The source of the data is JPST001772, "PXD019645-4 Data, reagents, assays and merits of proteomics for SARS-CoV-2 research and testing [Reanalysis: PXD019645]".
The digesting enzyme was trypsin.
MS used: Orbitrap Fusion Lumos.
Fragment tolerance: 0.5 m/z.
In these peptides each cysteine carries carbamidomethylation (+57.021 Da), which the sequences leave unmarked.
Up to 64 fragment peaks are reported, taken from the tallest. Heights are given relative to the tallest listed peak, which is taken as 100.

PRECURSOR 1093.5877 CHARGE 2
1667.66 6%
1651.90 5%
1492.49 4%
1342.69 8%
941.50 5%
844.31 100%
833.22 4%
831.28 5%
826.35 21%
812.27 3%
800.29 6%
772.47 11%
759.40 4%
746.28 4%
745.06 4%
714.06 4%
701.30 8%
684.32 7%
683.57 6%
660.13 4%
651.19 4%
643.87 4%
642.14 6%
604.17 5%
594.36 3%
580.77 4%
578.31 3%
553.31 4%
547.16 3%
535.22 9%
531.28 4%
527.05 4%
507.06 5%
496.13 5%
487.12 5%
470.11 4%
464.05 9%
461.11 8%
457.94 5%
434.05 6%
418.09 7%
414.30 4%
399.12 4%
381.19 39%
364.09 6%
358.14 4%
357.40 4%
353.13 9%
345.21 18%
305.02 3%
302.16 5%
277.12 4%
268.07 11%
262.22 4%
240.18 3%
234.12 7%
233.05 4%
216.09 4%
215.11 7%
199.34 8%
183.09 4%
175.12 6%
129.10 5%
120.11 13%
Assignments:
imm F	120.11
y(1)	175.12
a(2)	240.18
b(2)	268.07
y(3)	345.21
a(3)	353.13
b(3)-17	364.09
b(3)	381.19
b(4)-17	461.11
y(5)	531.28
b(5)	535.22
y(7)-17	684.32
b(8)-18	826.35
b(8)	844.31
y(14)	1342.69
y(17)	1651.90
Sequence: [-17.0265]-QRLPGPPDAPGAVFVLGGEGLR, 90%
PTMs: cyclisation to pyroglutamate on the N-terminus | Theoretical neutral mass: 2185.1644 Da | Explained intensity: 53% | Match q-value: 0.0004 | Measured neutral mass: 2185.161 Da | Order taken from the database: Q1-R2, P4-G5, P6-D8, A9-G17, G18-E19, G20-L21